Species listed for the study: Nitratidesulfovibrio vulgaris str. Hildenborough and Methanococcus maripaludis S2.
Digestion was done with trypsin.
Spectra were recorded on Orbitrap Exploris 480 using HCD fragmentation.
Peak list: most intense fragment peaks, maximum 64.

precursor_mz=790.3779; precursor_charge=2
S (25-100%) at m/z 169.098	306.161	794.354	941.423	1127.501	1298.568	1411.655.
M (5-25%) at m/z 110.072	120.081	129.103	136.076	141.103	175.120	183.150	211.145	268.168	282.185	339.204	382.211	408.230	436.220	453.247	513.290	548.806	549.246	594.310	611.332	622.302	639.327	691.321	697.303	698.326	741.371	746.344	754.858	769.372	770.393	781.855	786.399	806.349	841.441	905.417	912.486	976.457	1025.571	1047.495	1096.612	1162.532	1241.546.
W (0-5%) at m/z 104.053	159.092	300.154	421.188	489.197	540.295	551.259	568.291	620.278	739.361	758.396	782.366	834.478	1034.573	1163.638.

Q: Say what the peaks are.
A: 175.120: y1 | 306.161: y2 | 421.188: y3 | 697.303: y5 | 794.354: y6 | 941.423: y7 | 1127.501: y8 | 1241.546: y9 | 1298.568: y10 | 1411.655: y11 | 754.858: y12^2 | 169.098: b2 | 282.185: b3 | 339.204: b4 | 453.247: b5 | 639.327: b6 | 786.399: b7 | 746.344: y12-NH3^2 | 436.220: b5-NH3 | 622.302: b6-NH3 | 769.372: b7-NH3 | 141.103: a2 | 611.332: a6 | 781.855: prec-NH3^2 | 183.150: int PL-CO | 211.145: int PL | 268.168: int PLG | 382.211: int PLGN | 489.197: int PFED | 568.291: int PLGNW | 104.053: imm(M) | 120.081: imm(F) | 159.092: imm(W)

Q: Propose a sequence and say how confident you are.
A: APLGNWFPFEDMR, 99%
Probable co-eluting peptide: AALGKGDDLALALDAAVDAAGEGMR (3+), giving 549.246: y5 | 691.321: y7 | 806.349: y8 | 841.441: b9 | 905.417: y9 | 912.486: b10 | 976.457: y10 | 1025.571: b11 | 1047.495: y11